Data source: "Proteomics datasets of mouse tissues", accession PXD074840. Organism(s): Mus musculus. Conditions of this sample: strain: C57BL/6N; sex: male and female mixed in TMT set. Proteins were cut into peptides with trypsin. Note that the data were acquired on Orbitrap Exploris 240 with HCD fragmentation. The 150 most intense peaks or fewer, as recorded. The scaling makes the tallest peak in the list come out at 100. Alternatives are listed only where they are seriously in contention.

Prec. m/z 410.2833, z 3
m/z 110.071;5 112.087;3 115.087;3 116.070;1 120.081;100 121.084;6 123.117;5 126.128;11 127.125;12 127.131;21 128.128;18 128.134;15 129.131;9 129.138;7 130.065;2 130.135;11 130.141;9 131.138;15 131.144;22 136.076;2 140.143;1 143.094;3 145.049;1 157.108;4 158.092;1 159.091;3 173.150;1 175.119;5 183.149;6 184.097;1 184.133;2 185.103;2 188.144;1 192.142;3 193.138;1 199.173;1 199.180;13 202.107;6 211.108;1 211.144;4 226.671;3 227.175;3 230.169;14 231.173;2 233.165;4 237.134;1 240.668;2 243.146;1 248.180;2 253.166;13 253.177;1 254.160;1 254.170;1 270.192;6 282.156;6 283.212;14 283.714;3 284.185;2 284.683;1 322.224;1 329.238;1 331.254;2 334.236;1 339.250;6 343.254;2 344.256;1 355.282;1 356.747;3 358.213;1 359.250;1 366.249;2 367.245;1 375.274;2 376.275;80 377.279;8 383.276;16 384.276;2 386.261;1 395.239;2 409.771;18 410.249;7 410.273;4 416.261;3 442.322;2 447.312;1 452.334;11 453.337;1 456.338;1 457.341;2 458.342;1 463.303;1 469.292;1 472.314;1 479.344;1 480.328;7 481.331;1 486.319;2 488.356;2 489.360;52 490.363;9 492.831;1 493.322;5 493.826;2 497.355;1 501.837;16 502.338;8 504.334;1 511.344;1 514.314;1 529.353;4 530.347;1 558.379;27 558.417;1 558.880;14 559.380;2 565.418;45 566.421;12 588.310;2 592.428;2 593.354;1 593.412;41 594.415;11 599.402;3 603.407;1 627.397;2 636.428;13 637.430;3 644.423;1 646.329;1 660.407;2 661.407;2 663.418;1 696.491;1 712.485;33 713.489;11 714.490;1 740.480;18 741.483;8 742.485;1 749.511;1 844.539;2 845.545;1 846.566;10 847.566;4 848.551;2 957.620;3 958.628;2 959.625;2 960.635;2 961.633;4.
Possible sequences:
* IIRPIFLK(tmt), toss-up
* LLRPLFIK(tmt), toss-up
These differ only by I and L, which have the same mass.
Precursor neutral mass: 1227.828 Da
Marked peaks (top candidate): R-NH3 immonium 112.09; F immonium 120.08; F immonium isotope 121.08; reporter 126.13; reporter 127.13; reporter 127.13; reporter 128.13; reporter 128.13; reporter 129.13; reporter 129.14; reporter 130.14; reporter 130.14; reporter 131.14; reporter 131.14; int. PI-CO 183.15; b3++ 192.14; a2 199.18; int. PI 211.14; whole tag 230.17; whole tag isotope 231.17; b4++ 240.67; int. RP 254.16; int. IR 270.19; a3 355.28; int. PIF 358.21; y1-NH3 359.25; b3-NH3 366.25; int. IRP 367.25; y1 376.28; y1 isotope 377.28; b3 383.28; b3 isotope 384.28; a4 452.33; a4 isotope 453.34; b4-NH3 463.30; b4 480.33; b4 isotope 481.33; y2 489.36; y2 isotope 490.36; y6-NH3++ 493.32; y6-NH3++ isotope 493.83; y6++ 501.84; y6++ isotope 502.34; int. RPIF 514.31; y7++ 558.38; y7++ isotope 558.88; y7++ 2nd isotope 559.38; a5 565.42; a5 isotope 566.42; b5 593.41; b5 isotope 594.42; y3 636.43; y3 isotope 637.43; a6 712.49; a6 isotope 713.49; a6 2nd isotope 714.49; b6 740.48; b6 isotope 741.48; b6 2nd isotope 742.49; y4 749.51; y5 846.57; y5 isotope 847.57